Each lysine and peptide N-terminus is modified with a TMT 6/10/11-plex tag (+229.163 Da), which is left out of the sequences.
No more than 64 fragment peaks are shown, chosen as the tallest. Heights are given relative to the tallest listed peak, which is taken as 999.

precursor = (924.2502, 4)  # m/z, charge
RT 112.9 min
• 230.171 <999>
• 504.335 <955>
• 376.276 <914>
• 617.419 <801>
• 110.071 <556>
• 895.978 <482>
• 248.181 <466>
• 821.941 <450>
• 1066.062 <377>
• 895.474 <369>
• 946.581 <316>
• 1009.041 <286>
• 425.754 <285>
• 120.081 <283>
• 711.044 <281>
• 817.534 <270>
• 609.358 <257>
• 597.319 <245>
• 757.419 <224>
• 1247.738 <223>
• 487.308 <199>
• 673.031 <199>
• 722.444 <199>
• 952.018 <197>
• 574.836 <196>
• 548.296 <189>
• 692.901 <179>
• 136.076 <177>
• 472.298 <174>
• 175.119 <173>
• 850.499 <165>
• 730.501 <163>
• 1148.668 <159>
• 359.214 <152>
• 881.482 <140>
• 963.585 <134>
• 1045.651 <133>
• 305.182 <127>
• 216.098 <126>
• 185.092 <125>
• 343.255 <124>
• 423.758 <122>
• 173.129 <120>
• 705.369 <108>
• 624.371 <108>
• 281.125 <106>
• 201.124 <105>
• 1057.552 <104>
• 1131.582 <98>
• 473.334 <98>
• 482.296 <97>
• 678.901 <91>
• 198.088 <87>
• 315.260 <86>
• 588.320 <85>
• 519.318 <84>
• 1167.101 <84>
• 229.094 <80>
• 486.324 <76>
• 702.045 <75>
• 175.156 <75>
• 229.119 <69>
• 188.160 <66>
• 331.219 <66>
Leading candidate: EIHLQIGQVHEEFINNMANTTVESLIQK
Conf.: 0.99
Theoretical neutral mass: 3692.9602 Da; Precursor mass error: +3.1 ppm; Share of listed intensity explained: 85%; Protein: F-BAR domain only protein 2 (FCHO2, Q0JRZ9)
Fragment ions:
• 230.171 <999> [cleaved tag]
• 504.335 <955> [y2]
• 376.276 <914> [y1]
• 617.419 <801> [y3]
• 110.071 <556> [imm. H]
• 895.978 <482> [b13++ isotope]
• 248.181 <466> [unknown]
• 821.941 <450> [b12++]
• 1066.062 <377> [b16++]
• 895.474 <369> [b13++]
• 946.581 <316> [y6]
• 1009.041 <286> [b15++]
• 425.754 <285> [b5++]
• 120.081 <283> [imm. F]
• 711.044 <281> [b16+++]
• 817.534 <270> [y5]
• 609.358 <257> [b3]
• 597.319 <245> [b13+++]
• 757.419 <224> [b11++]
• 1247.738 <223> [b9]
• 487.308 <199> [y2-NH3]
• 673.031 <199> [b15+++]
• 722.444 <199> [b4]
• 952.018 <197> [b14++]
• 574.836 <196> [b8++]
• 548.296 <189> [b12+++]
• 692.901 <179> [b10++]
• 136.076 <177> [unknown]
• 472.298 <174> [b2]
• 175.119 <173> [unknown]
• 850.499 <165> [b5]
• 730.501 <163> [y4]
• 1148.668 <159> [b8]
• 359.214 <152> [b1]
• 881.482 <140> [unknown]
• 963.585 <134> [b6]
• 1045.651 <133> [y7]
• 305.182 <127> [b3++]
• 216.098 <126> [internal NT]
• 185.092 <125> [unknown]
• 343.255 <124> [unknown]
• 423.758 <122> [unknown]
• 173.129 <120> [internal TV-CO]
• 705.369 <108> [unknown]
• 624.371 <108> [b9++]
• 281.125 <106> [unknown]
• 201.124 <105> [internal TV]
• 1057.552 <104> [b16-NH3++]
• 1131.582 <98> [b17++]
• 473.334 <98> [unknown]
• 482.296 <97> [b6++]
• 678.901 <91> [unknown]
• 198.088 <87> [internal NT-H2O]
• 315.260 <86> [unknown]
• 588.320 <85> [unknown]
• 519.318 <84> [unknown]
• 1167.101 <84> [b18++]
• 229.094 <80> [internal NN]
• 486.324 <76> [y2-H2O]
• 702.045 <75> [unknown]
• 175.156 <75> [unknown]
• 229.119 <69> [internal VE]
• 188.160 <66> [unknown]
• 331.219 <66> [a1]

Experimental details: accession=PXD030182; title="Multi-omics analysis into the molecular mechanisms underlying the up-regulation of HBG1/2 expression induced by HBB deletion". The biological material was derived from Homo sapiens. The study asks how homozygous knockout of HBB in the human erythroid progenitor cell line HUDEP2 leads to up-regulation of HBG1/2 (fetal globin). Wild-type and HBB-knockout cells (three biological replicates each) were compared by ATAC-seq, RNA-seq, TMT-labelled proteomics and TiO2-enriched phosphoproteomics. Sample details: strain: HUDEP2; material: cells; mixed conditions: wild type and HBB knockout. The digesting enzyme was trypsin. Tandem mass spectra were obtained on LTQ Orbitrap by means of HCD fragmentation.